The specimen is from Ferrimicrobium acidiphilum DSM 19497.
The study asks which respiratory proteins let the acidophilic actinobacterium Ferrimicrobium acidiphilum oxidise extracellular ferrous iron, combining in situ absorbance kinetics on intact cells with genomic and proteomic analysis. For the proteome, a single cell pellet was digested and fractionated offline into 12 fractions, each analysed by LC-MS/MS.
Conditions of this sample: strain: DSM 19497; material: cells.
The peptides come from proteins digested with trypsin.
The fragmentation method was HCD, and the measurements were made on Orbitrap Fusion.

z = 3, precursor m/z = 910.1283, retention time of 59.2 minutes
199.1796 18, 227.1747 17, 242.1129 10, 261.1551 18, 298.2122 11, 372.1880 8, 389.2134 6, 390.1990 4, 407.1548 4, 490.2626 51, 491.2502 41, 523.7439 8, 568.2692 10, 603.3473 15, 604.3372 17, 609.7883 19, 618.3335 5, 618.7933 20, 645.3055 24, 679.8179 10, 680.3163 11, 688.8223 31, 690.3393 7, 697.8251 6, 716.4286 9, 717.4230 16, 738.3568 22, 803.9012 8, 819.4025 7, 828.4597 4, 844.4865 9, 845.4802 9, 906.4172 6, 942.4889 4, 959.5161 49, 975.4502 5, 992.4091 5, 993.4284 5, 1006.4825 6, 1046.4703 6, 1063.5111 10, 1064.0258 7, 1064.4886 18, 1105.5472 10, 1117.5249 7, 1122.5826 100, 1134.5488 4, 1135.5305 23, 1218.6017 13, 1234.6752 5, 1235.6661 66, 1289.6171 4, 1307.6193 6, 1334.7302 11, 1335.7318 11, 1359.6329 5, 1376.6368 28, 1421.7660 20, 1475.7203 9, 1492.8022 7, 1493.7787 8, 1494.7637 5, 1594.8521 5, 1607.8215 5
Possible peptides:
- LIAYNDQ[Deamidated]SSAATASVLYNQ[Deamidated]LITQNK, 40%
- LIAYNDQ[Deamidated]SSAATASVLYNQLITQ[Deamidated]NK, 30%
- LIAYNDQ[Deamidated]SSAATASVLYN[Deamidated]QLITQNK, 10%
- LIAYN[Deamidated]DQSSAATASVLYNQ[Deamidated]LITQNK, 5%
The doubt is over which residue is modified.
Protein match: Leucine-specific-binding protein (livK, A0A0D8FQH3); Position in protein: 92-116; Protein's organism: Ferrimicrobium acidiphilum
Assigned peaks for the leading candidate:
1122.58  y9
1235.67  y10
490.26  y4
959.52  y8
1376.64  b14-H2O
1135.53  b11
1421.77  y12
261.16  y2
199.18  a2
1064.49  b10
227.17  b2
603.35  y5
1335.73  y11 isotope
1334.73  y11
298.21  b3
1105.55  y9-NH3
716.43  y6
845.48  y7
1475.72  b15-H2O
372.19  y3-NH3
690.34  b6
1492.80  y13
1117.52  b11-H2O
1046.47  b10-H2O
389.21  y3
1307.62  b13
906.42  b8
975.45  b9-H2O
618.33  y10²⁺
407.15  int YNQ[Deamidated]
1134.55  y21²⁺
828.46  y7-NH3
1289.62  b13-H2O
942.49  y8-NH3